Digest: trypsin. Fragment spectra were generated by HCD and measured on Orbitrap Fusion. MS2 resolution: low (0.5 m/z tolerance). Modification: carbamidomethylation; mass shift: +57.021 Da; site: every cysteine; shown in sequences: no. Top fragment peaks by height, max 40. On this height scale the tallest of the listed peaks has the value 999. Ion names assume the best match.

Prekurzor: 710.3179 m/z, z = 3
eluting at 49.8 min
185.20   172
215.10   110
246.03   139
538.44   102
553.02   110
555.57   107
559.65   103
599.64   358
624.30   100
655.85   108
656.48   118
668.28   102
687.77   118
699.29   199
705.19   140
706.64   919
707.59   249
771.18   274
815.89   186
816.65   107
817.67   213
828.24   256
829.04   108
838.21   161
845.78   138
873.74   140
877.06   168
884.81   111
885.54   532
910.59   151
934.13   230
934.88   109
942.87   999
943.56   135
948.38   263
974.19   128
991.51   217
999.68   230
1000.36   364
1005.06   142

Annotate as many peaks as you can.
599.64	y10++
655.85	y11++ +L
706.64	y12++ +T
828.24	y14++ +NE
884.81	y15++ +N
942.87	y16++ +D
999.68	y17++ +N
246.03	b2 +MN
559.65	b10++
771.18	y13++ or b13++

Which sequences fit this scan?
MNDNNETLSVYEMEAGRR (prob. 0.99)

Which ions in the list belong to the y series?
y10, y11, y12, y14, y15, y16 and y17.

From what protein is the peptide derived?
DUF3035 domain-containing protein (KEC54_13090, A0AAX3WLR7), residues 124 to 141 (other genes whose proteins hold it: 2).

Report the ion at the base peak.
The annotation at m/z 942.87 is y16++, which stands for the last 16 residues (DNNETLSVYEMEAGRR), charge 2+.